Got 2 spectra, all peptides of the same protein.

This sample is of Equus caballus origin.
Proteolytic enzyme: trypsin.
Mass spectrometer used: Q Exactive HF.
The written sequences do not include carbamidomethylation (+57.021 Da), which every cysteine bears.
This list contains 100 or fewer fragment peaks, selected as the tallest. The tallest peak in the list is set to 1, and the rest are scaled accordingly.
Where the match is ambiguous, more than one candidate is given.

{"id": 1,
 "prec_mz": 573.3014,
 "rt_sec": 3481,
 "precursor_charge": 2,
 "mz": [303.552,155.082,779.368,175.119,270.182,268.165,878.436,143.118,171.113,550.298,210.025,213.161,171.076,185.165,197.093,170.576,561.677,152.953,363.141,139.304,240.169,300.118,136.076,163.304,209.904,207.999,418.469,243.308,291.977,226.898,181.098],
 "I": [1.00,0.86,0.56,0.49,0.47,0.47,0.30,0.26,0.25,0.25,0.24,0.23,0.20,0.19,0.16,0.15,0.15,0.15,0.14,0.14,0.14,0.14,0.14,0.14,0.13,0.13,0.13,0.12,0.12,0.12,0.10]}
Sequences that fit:
#1 GPLVNDLFDR (confident, 99%)
Peak assignments: b2+ at 155.08, y6+ at 779.37, y1+ at 175.12, b3+ at 268.17, y7+ at 878.44, y4+ at 550.30, a3+ at 240.17

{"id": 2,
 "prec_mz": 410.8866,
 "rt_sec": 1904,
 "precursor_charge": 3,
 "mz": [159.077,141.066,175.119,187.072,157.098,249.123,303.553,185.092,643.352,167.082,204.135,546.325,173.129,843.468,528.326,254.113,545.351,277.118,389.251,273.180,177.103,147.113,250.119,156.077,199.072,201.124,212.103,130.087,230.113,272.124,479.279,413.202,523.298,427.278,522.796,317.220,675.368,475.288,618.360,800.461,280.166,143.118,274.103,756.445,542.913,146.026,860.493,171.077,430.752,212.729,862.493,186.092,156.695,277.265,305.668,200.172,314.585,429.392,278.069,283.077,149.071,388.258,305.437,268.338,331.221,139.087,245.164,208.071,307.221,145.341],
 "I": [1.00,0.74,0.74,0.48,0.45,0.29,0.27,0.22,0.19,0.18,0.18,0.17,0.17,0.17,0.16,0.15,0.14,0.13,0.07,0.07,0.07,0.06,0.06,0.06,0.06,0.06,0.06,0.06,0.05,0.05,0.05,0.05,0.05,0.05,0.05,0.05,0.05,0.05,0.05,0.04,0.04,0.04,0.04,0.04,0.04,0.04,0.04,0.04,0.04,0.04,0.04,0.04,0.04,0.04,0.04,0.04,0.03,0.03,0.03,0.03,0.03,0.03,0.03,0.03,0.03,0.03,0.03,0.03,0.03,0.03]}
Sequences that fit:
#1 GESPSLDTLRR (confident, 99%)
Peak assignments: a2+ at 159.08, y1+ at 175.12, b2+ at 187.07, int(SP-CO) at 157.10, int(SP) at 185.09, y5-NH3+ at 643.35, int(SP-H2O) at 167.08, int(SL-CO) at 173.13, y7-NH3+ at 843.47, y4-NH3+ at 528.33, int(SPS-H2O) at 254.11, y4+ at 545.35, y4++ at 273.18, int(SL) at 201.12, int(SPS) at 272.12, y8++ at 479.28, int(PSLD) at 413.20, y9++ isotope at 523.30, y3-NH3+ at 427.28, y9++ at 522.80, b3+ at 274.10, y6-NH3+ at 756.45, y7+ at 860.49, y7++ at 430.75, y2+ at 331.22

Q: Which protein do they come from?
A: Collagen type XXII alpha 1 chain (COL22A1, A0A9L0TPS7).